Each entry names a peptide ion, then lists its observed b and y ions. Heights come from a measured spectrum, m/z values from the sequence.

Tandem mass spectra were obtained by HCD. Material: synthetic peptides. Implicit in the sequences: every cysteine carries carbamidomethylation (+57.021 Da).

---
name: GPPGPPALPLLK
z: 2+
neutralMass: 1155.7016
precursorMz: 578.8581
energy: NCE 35
msms:
  147.113: 18  # y1+
  155.081: 95  # b2+
  252.134: 14  # b3+
  260.197: 10  # y2+
  309.156: 22  # b4+
  376.257: 4  # y7++
  406.208: 6  # b5+
  424.784: 27  # y8++
  470.334: 46  # y4+
  501.821: 10  # y10++
  550.347: 20  # y11++
  574.298: 3  # b7+
  583.418: 6  # y5+
  654.455: 2  # y6+
  687.382: 7  # b8+
  751.508: 15  # y7+
  848.560: 39  # y8+
  897.519: 4  # b10+
  905.582: 27  # y9+
  1002.635: 100  # y10+

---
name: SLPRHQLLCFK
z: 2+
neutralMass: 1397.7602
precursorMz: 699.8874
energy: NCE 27
msms:
  147.113: 19  # y1+
  201.123: 9  # b2+
  294.181: 51  # y2+
  360.201: 7  # b6++
  416.743: 13  # b7++
  454.212: 69  # y3+
  454.277: 10  # b4+
  473.285: 24  # b8++
  553.300: 80  # b9++
  567.296: 24  # y4+
  591.336: 35  # b5+
  599.829: 100  # y9++
  626.835: 43  # b10++
  680.380: 13  # y5+
  719.395: 18  # b6+
  808.439: 6  # y6+
  832.479: 33  # b7+
  945.563: 67  # b8+
  1105.594: 33  # b9+
  1198.651: 20  # y9+
  1252.662: 16  # b10+

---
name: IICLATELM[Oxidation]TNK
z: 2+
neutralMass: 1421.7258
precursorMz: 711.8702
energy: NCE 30
msms:
  147.113: 6  # y1+
  227.175: 40  # b2+
  261.156: 6  # y2+
  362.203: 16  # y3+
  387.206: 76  # b3+
  500.290: 7  # b4+
  509.239: 19  # y4+
  571.327: 4  # b5+
  598.786: 18  # y10++
  622.323: 22  # y5+
  655.328: 5  # y11++
  751.365: 20  # y6+
  852.413: 63  # y7+
  923.450: 100  # y8+
  1036.534: 44  # y9+
  1196.565: 72  # y10+
  1309.649: 2  # y11+

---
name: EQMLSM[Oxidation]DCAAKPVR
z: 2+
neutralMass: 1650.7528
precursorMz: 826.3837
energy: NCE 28
msms:
  175.119: 14  # y1+
  258.108: 39  # b2+
  371.240: 100  # y3+
  389.149: 34  # b3+
  499.335: 17  # y4+
  502.233: 8  # b4+
  570.372: 11  # y5+
  575.771: 20  # y10++
  632.313: 16  # y11++
  641.409: 8  # y6+
  697.833: 40  # y12++
  761.862: 7  # y13++
  801.440: 25  # y7+
  916.467: 19  # y8+
  1063.502: 10  # y9+
  1150.534: 61  # y10+
  1263.618: 19  # y11+
  1394.659: 19  # y12+

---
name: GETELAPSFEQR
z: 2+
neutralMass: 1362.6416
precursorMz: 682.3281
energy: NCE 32
msms:
  175.119: 8  # y1+
  187.071: 9  # b2+
  288.119: 7  # b3+
  303.178: 7  # y2+
  382.190: 4  # y6++
  417.162: 5  # b4+
  417.709: 1  # y7++
  432.220: 2  # y3+
  530.246: 2  # b5+
  579.289: 2  # y4+
  601.283: 3  # b6+
  666.321: 4  # y5+
  763.373: 100  # y6+
  834.410: 45  # y7+
  947.495: 22  # y8+
  1076.537: 6  # y9+
  1177.585: 3  # y10+

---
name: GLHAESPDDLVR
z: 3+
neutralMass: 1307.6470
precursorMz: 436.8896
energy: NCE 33
msms:
  171.113: 3  # b2+
  175.119: 37  # y1+
  194.139: 2  # y3++
  274.187: 61  # y2+
  298.145: 4  # b6++
  308.172: 45  # b3+
  346.672: 12  # b7++
  357.693: 40  # y6++
  379.209: 26  # b4+
  387.271: 63  # y3+
  401.209: 2  # y7++
  404.185: 3  # b8++
  461.699: 1  # b9++
  502.298: 100  # y4+
  508.251: 31  # b5+
  595.283: 67  # b6+
  617.325: 87  # y5+
  714.378: 20  # y6+
  801.410: 1  # y7+
  807.363: 4  # b8+
  922.390: 6  # b9+

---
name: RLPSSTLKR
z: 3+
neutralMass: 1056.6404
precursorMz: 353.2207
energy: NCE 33
msms:
  175.119: 53  # y1+
  208.653: 5  # y3++
  259.176: 5  # y4++
  270.192: 100  # b2+
  303.214: 38  # y2+
  346.208: 2  # y6++
  394.735: 3  # y7++
  416.298: 43  # y3+
  454.277: 22  # b4+
  517.346: 29  # y4+
  541.309: 12  # b5+
  604.378: 21  # y5+
  642.357: 5  # b6+
  691.410: 12  # y6+